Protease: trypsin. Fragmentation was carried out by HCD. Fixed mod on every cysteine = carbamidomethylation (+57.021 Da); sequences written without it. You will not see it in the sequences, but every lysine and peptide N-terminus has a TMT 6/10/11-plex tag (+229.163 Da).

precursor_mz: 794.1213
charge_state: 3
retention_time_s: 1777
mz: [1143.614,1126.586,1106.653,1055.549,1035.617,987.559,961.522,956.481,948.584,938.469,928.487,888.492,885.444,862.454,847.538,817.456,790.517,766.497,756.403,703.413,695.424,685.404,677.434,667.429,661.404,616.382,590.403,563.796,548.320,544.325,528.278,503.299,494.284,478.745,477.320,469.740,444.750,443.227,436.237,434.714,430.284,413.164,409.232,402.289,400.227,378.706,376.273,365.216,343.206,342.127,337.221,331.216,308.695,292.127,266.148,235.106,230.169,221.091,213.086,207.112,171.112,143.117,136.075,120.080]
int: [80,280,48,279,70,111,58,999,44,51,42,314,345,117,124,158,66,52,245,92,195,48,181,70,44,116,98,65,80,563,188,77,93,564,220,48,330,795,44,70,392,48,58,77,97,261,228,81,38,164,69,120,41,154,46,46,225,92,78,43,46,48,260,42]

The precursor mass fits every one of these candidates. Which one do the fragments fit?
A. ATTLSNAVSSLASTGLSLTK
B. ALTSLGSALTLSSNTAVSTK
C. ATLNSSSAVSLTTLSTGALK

The answer is A.

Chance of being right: 98%
Annotation:
- 888.492: b7
- 376.273: y1
- 230.169: tag ion
- 477.320: y2
- 677.434: y4
- 817.456: b6
- 847.538: y6
- 616.382: b4
- 987.559: b8
- 590.403: y3
- 703.413: b5
- 1143.614: b10-H2O
- 503.299: b3
- 1035.617: y8
- 790.517: y5
- 685.404: b5-H2O
- 1106.653: y9
- 948.584: y7